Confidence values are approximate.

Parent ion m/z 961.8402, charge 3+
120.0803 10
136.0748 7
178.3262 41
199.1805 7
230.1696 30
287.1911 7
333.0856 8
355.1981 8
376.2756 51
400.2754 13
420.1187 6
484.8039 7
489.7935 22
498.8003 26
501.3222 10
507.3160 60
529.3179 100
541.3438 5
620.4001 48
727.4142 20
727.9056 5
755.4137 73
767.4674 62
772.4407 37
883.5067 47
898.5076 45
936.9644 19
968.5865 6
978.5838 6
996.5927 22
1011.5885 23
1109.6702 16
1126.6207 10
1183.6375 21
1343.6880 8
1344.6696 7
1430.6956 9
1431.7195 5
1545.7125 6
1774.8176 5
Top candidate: GLEPEK[TMT6plex]IIGATDSC[Carbamidomethyl]GDLMFLMK[TMT6plex]
Confidence: 0.99
Competing matches: nothing close
Monoisotopic mass: 2882.4998 Da
Mass error: -0.3 ppm
Bond coverage: 12 of 21
Taxon: Homo sapiens
Observed mass: 2882.499 Da
Order not shown by the fragments: G1-K6, G9-D12, S13-C14
Peak identities:
y4	767.4674
y2	507.3160
y1	376.2756
y3	620.4001
b6	883.5067
y5	898.5076
whole tag	230.1696
b7²⁺	498.8003
y6	1011.5885
b7-H2O²⁺	489.7935
b7	996.5927
y8	1183.6375
b12²⁺	727.4142
b16²⁺	936.9644
b8	1109.6702
immonium F	120.0803
y7	1126.6207
y10	1430.6956
int(C[Carbamidomethyl]GD)	333.0856
int(DSC[Carbamidomethyl]G)	420.1187
b7-H2O	978.5838
y14	1774.8176

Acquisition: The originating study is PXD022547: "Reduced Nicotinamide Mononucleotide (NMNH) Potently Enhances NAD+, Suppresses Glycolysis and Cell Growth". Organism: Homo sapiens. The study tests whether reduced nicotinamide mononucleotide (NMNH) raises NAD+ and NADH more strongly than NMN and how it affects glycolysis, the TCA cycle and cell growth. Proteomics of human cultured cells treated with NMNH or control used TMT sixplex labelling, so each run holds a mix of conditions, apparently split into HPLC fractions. Recorded for this sample: material: cultured cells. Peptides were produced with trypsin as the protease. Instrument: Orbitrap Fusion Lumos; fragmentation: HCD.